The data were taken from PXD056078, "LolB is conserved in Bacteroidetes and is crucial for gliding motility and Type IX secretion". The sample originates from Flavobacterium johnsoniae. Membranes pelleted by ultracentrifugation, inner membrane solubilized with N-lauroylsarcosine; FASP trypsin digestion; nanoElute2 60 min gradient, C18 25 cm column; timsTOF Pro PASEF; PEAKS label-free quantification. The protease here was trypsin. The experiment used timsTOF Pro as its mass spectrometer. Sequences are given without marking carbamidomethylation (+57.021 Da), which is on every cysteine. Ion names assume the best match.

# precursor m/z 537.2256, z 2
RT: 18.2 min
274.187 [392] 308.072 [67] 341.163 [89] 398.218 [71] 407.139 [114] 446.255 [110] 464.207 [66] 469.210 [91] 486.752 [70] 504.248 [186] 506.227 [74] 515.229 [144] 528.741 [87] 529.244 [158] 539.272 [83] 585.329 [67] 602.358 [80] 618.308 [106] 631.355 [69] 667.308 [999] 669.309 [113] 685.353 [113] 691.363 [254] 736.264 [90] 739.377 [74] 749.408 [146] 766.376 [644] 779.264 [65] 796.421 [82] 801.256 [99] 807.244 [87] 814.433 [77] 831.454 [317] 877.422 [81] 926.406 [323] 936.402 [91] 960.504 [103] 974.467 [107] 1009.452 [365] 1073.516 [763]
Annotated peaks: {"y2 +VR": 274.187, "y4 +DD": 504.248, "y5 +Y": 667.308, "y6 +V": 766.376, "y7 +C": 926.406, "b2 +M(ox)C": 308.072, "b3 +V": 407.139, "b6-CH4SO": 736.264}
Likeliest peptide: M(ox)CVYDDVR
Assignment confidence: confident, 99%
Other contenders: none found
Modified residues: oxidation on M1 | Elemental formula: C43H68N12O16S2 | Monoisotopic mass: 1072.4318 Da | Matched intensity: 40% | Neutral mass: 1072.437 Da | Order not fixed by the main ion series: V7-R8